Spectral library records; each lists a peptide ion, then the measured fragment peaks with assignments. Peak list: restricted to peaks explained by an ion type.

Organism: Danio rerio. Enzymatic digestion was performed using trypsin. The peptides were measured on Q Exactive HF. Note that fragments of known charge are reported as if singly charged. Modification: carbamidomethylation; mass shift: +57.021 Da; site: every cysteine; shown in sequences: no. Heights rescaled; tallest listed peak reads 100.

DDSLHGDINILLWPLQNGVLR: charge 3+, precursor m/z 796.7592
173.129;4 internal SL-CO
175.119;5 y1
183.150;4 internal PL-CO
201.124;5 internal SL
211.144;1 internal PL
214.156;1 internal LQ-CO
229.119;1 internal DI
242.149;7 internal LQ
448.771;11 y8++
533.298;3 y9-NH3++
558.336;3 y5
686.388;6 y6
799.480;3 y7
853.366;4 b8
896.532;100 y8
967.408;31 b9
1052.506;2 a10
1080.497;35 b10
1082.613;28 y9
1165.586;2 a11
1193.584;22 b11
1195.681;7 y10
1306.671;25 b12
Conf.: confident, 99%

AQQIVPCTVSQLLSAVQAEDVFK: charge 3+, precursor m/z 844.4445
183.077;9 b2-NH3
200.104;18 b2
201.086;18 internal AE
201.123;7 internal TV
216.097;8 internal SQ
228.134;9 internal VQ
242.150;14 internal QI
294.182;10 y2
328.162;44 b3
341.221;10 internal QIV
359.136;8 internal PCT
413.249;6 a4
415.180;7 internal AEDV
441.246;57 b4
458.209;10 internal VPCT
508.277;7 y4
522.303;7 b5-H2O
540.315;45 b5
637.318;14 y5
673.297;16 internal PCTVSQ
708.356;24 y6
819.392;8 y7-NH3
836.414;21 y7
935.486;35 y8
1006.521;52 y9
1093.548;100 y10
1206.636;24 y11
1212.602;7 b11
1319.708;10 y12
1534.803;11 y14
Conf.: confident, 99%